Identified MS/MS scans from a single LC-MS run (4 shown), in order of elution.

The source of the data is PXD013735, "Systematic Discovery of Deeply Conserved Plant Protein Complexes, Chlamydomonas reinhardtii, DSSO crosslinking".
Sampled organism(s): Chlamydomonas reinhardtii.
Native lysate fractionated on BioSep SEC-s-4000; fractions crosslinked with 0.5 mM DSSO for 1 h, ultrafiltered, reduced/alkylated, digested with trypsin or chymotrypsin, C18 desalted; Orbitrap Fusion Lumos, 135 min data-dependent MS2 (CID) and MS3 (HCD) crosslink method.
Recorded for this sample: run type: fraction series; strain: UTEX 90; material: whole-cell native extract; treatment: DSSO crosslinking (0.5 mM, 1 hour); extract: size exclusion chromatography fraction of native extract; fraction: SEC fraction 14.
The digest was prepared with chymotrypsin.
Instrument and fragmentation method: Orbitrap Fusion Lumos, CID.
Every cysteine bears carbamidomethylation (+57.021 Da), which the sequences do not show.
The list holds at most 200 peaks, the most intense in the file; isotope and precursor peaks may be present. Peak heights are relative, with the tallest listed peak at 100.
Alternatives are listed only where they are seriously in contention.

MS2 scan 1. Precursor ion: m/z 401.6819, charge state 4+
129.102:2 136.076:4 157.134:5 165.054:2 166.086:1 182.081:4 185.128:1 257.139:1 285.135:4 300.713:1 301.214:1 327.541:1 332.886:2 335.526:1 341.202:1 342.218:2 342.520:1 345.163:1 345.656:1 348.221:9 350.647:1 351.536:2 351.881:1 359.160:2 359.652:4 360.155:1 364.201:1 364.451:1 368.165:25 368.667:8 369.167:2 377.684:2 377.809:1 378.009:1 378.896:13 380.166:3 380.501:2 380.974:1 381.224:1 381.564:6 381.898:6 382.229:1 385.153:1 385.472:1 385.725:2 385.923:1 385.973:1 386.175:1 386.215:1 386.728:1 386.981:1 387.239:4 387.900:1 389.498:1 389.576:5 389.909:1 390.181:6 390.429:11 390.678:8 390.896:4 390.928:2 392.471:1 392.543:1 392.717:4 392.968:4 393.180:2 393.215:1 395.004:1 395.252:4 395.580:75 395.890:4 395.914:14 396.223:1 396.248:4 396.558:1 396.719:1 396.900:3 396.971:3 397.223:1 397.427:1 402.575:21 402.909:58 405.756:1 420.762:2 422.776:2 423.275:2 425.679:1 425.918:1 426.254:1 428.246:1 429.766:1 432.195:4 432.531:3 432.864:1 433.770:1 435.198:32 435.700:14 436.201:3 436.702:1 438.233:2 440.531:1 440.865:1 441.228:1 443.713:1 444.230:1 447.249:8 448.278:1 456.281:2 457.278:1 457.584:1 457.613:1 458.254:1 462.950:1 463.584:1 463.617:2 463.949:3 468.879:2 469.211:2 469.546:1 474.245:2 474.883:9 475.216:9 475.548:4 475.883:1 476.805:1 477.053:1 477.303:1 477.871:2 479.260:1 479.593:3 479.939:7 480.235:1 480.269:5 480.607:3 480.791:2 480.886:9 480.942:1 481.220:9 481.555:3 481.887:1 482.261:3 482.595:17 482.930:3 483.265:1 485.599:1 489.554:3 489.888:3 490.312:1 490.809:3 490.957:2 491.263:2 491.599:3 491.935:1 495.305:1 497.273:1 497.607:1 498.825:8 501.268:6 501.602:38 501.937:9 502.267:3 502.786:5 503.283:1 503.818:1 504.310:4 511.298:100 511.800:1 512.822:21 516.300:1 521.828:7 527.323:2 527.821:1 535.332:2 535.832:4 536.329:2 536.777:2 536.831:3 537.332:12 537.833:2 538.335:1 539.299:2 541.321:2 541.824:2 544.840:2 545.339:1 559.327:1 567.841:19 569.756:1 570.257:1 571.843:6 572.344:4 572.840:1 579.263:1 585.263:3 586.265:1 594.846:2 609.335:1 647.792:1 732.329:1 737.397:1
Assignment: HFPRTDDCHKQY 90%
Calculated mass: 1602.6998 Da
Species: Chlamydomonas reinhardtii
Fragment assignments: 136.08 -> imm Y; 182.08 -> y1; 257.14 -> a2; 285.14 -> b2; 359.65 -> y5-NH3 2+; 360.16 -> y5-NH3 2+ iso1; 368.17 -> y5 2+; 368.67 -> y5 2+ iso1; 369.17 -> y5 2+ iso2; 377.68 -> b6 2+; 389.50 -> b9 3+; 397.43 -> p-NH3 4+; 425.68 -> y6 2+; 432.20 -> b10 3+; 432.53 -> b10 3+ iso1; 432.86 -> b10 3+ iso2; 435.20 -> b7 2+; 435.70 -> b7 2+ iso1; 436.20 -> b7 2+ iso2; 436.70 -> b7 2+ iso3; 438.23 -> y3; 440.53 -> y10 3+; 440.87 -> y10 3+ iso1; 474.88 -> b11 3+; 475.22 -> b11 3+ iso1; 475.55 -> b11 3+ iso2; 475.88 -> b11 3+ iso3; 489.55 -> y11 3+; 489.89 -> y11 3+ iso1; 647.79 -> b10 2+

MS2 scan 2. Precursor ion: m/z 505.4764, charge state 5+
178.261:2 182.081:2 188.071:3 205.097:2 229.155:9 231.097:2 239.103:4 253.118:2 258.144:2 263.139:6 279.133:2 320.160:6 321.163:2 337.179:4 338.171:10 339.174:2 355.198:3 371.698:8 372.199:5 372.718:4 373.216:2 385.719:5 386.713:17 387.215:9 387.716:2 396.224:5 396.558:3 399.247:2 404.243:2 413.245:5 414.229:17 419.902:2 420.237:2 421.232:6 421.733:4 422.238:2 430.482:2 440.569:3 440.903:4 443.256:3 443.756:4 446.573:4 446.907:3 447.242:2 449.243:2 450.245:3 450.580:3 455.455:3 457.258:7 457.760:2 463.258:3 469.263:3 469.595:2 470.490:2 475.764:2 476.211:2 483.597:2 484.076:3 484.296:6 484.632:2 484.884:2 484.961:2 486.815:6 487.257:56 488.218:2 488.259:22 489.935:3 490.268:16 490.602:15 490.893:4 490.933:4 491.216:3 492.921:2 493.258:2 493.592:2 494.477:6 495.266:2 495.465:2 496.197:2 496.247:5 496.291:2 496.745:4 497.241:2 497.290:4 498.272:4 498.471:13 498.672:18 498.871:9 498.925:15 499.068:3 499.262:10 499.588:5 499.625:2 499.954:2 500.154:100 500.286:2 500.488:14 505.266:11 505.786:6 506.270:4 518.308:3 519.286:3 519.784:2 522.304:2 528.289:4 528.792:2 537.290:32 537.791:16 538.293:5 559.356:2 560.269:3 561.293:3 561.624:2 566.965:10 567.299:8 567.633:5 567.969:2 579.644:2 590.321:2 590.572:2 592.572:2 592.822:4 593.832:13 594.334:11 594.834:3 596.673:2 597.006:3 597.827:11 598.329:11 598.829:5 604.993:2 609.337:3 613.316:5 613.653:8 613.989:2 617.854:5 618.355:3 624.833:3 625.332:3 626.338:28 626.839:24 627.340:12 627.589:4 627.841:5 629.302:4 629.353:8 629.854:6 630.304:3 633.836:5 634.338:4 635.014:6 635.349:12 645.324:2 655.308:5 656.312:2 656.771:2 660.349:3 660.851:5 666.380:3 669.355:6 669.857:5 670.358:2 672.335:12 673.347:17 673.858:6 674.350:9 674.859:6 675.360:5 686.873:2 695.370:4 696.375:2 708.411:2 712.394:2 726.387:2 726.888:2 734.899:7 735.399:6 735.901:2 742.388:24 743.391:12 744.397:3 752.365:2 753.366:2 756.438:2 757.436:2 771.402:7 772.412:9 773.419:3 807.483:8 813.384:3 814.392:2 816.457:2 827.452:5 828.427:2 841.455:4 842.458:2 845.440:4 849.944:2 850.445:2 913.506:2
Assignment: QNKIDLITEPNAISQHDAIKKF 90%
Calculated mass: 2522.3493 Da
Species: Chlamydomonas reinhardtii
Fragment assignments: 396.22 -> y10 3+; 396.56 -> y10 3+ iso1; 404.24 -> b7-H2O 2+; 413.25 -> b7 2+; 419.90 -> y11 3+; 420.24 -> y11 3+ iso1; 421.23 -> y7-NH3 2+; 421.73 -> y7-NH3 2+ iso1; 422.24 -> y7-NH3 2+ iso2; 490.27 -> y13 3+; 490.60 -> y13 3+ iso1; 490.93 -> y13 3+ iso2; 519.29 -> b9-H2O 2+; 519.78 -> b9-H2O 2+ iso1; 528.29 -> b9 2+; 528.79 -> b9 2+ iso1; 537.29 -> y9 2+; 537.79 -> y9 2+ iso1; 538.29 -> y9 2+ iso2; 566.97 -> y15 3+; 567.30 -> y15 3+ iso1; 567.63 -> y15 3+ iso2; 567.97 -> y15 3+ iso3; 593.83 -> y10 2+; 594.33 -> y10 2+ iso1; 594.83 -> y10 2+ iso2; 624.83 -> b11-H2O 2+; 625.33 -> b11-H2O 2+ iso1; 629.35 -> y11 2+; 629.85 -> y11 2+ iso1; 633.84 -> b11 2+; 634.34 -> b11 2+ iso1; 660.35 -> b12-H2O 2+; 660.85 -> b12-H2O 2+ iso1; 669.36 -> b12 2+; 669.86 -> b12 2+ iso1; 670.36 -> b12 2+ iso2; 695.37 -> b6-NH3; 696.38 -> b6-NH3 iso1; 712.39 -> b6; 726.39 -> y13-NH3 2+; 726.89 -> y13-NH3 2+ iso1; 734.90 -> y13 2+; 735.40 -> y13 2+ iso1; 735.90 -> y13 2+ iso2; 841.46 -> y7-NH3; 842.46 -> y7-NH3 iso1; 849.94 -> y15 2+; 850.45 -> y15 2+ iso1

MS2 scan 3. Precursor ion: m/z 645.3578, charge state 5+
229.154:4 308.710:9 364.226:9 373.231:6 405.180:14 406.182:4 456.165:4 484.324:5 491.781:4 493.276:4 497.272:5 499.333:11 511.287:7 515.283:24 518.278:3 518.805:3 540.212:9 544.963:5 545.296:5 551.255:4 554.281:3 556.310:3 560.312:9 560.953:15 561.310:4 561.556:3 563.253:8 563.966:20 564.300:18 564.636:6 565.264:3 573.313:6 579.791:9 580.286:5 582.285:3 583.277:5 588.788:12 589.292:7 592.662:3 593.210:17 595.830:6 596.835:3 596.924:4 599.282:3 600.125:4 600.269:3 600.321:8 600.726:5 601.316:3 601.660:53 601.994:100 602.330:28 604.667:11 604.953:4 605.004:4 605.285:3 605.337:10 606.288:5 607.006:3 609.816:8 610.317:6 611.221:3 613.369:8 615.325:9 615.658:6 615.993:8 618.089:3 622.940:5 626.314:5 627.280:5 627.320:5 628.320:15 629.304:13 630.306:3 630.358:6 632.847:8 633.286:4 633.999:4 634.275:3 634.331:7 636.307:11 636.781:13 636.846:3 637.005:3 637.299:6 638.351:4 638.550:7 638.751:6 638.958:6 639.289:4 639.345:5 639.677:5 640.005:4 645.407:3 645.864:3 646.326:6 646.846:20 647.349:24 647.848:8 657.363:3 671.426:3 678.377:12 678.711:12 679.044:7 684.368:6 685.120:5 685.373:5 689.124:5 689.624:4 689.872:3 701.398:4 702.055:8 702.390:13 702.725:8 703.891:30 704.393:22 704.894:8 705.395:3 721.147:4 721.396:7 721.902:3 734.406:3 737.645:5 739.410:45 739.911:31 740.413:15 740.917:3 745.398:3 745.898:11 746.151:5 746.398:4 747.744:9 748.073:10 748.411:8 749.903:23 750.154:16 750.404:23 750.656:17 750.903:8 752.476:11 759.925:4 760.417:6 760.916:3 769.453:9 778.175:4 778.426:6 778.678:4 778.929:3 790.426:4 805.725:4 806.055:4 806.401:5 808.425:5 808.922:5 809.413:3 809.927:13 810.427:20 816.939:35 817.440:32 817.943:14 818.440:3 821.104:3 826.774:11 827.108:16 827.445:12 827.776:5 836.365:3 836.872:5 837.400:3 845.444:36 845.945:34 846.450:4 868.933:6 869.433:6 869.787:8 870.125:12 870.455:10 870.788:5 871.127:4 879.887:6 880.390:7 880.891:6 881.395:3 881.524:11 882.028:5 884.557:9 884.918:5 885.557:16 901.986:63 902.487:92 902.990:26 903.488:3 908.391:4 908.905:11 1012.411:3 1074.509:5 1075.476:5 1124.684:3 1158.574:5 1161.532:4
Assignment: IIDKEGVVQHATINNLAFGRSVDETKRVL 90%
Calculated mass: 3221.7521 Da
Fragment assignments: 308.71 -> y5 2+; 364.23 -> y6-H2O 2+; 373.23 -> y6 2+; 491.78 -> b9 2+; 493.28 -> y13 3+; 515.28 -> y9-NH3 2+; 544.96 -> b15 3+; 545.30 -> b15 3+ iso1; 560.31 -> b10 2+; 595.83 -> b11 2+; 600.13 -> y27 5+; 600.32 -> y27 5+ iso1; 630.36 -> y11 2+; 638.35 -> b6-H2O; 678.38 -> y18 3+; 678.71 -> y18 3+ iso1; 679.04 -> y18 3+ iso2; 702.06 -> y19 3+; 702.39 -> y19 3+ iso1; 702.73 -> y19 3+ iso2; 703.89 -> y12 2+; 704.39 -> y12 2+ iso1; 704.89 -> y12 2+ iso2; 705.40 -> y12 2+ iso3; 739.41 -> y13 2+; 739.91 -> y13 2+ iso1; 740.41 -> y13 2+ iso2; 740.92 -> y13 2+ iso3; 747.74 -> y20 3+; 748.07 -> y20 3+ iso1; 748.41 -> y20 3+ iso2; 759.93 -> b14 2+; 790.43 -> y21 3+; 808.43 -> b15-NH3 2+; 808.92 -> b15-NH3 2+ iso1; 816.94 -> b15 2+; 817.44 -> b15 2+ iso1; 817.94 -> b15 2+ iso2; 818.44 -> b15 2+ iso3; 826.77 -> b23 3+; 827.11 -> b23 3+ iso1; 827.45 -> b23 3+ iso2; 827.78 -> b23 3+ iso3; 869.79 -> b24 3+; 870.13 -> b24 3+ iso1; 870.46 -> b24 3+ iso2; 870.79 -> b24 3+ iso3

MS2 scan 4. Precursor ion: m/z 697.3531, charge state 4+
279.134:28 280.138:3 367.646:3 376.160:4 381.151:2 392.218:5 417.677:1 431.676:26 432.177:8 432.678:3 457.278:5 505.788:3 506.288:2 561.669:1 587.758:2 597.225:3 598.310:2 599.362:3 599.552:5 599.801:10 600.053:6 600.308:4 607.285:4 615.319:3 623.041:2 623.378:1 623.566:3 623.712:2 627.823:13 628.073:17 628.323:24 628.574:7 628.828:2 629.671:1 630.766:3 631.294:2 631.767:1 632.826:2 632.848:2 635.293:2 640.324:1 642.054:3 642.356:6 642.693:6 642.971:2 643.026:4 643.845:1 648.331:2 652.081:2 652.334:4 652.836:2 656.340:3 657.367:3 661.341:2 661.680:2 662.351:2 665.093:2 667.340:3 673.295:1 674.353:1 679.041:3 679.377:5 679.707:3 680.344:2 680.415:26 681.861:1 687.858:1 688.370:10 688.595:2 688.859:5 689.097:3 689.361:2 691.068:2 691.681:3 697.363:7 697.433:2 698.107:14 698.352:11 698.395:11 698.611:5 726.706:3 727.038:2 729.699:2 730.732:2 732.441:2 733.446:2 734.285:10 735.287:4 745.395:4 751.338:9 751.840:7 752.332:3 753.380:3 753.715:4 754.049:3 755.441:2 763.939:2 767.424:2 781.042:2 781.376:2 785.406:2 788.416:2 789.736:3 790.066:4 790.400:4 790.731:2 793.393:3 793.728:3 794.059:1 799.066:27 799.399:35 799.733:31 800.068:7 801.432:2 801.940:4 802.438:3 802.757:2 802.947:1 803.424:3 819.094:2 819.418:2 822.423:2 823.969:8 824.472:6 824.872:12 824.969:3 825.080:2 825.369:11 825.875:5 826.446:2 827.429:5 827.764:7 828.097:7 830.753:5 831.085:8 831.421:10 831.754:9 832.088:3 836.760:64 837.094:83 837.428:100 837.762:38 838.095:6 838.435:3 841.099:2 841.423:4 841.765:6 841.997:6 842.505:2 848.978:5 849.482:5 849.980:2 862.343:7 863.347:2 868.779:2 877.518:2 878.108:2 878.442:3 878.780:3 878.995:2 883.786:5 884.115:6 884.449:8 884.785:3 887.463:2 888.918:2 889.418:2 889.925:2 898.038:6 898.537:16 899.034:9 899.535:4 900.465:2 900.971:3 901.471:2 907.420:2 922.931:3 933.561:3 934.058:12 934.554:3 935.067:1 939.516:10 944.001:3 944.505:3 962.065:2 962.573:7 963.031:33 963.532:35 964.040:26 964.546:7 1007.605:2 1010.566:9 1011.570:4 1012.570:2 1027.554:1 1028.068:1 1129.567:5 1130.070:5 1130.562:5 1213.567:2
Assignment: HQDSEHQPTAEQLFKPTLVAHLPY 99%
Calculated mass: 2785.3824 Da
Species: Chlamydomonas reinhardtii
Fragment assignments: 279.13 -> y2; 280.14 -> y2 iso1; 367.65 -> b6 2+; 381.15 -> b3; 392.22 -> y3; 431.68 -> b7 2+; 432.18 -> b7 2+ iso1; 432.68 -> b7 2+ iso2; 505.79 -> y9 2+; 506.29 -> y9 2+ iso1; 597.23 -> b5; 630.77 -> b11 2+; 642.36 -> y17 3+; 642.69 -> y17 3+ iso1; 643.03 -> y17 3+ iso2; 729.70 -> b19 3+; 730.73 -> y19 3+; 734.29 -> b6; 735.29 -> b6 iso1; 751.34 -> b13 2+; 751.84 -> b13 2+ iso1; 753.38 -> b20 3+; 753.72 -> b20 3+ iso1; 754.05 -> b20 3+ iso2; 763.94 -> y13 2+; 799.07 -> b21 3+; 799.40 -> b21 3+ iso1; 799.73 -> b21 3+ iso2; 800.07 -> b21 3+ iso3; 802.76 -> y21 3+; 824.87 -> b14 2+; 825.37 -> b14 2+ iso1; 825.88 -> b14 2+ iso2; 836.76 -> b22 3+; 837.09 -> b22 3+ iso1; 837.43 -> b22 3+ iso2; 837.76 -> b22 3+ iso3; 841.10 -> y22 3+; 862.34 -> b7; 863.35 -> b7 iso1; 883.79 -> y23 3+; 884.12 -> y23 3+ iso1; 884.45 -> y23 3+ iso2; 884.79 -> y23 3+ iso3; 888.92 -> b15 2+; 889.42 -> b15 2+ iso1; 889.93 -> b15 2+ iso2; 963.03 -> y17 2+; 963.53 -> y17 2+ iso1; 964.04 -> y17 2+ iso2; 964.55 -> y17 2+ iso3; 1010.57 -> y9; 1011.57 -> y9 iso1; 1012.57 -> y9 iso2; 1129.57 -> b20 2+; 1130.07 -> b20 2+ iso1; 1130.56 -> b20 2+ iso2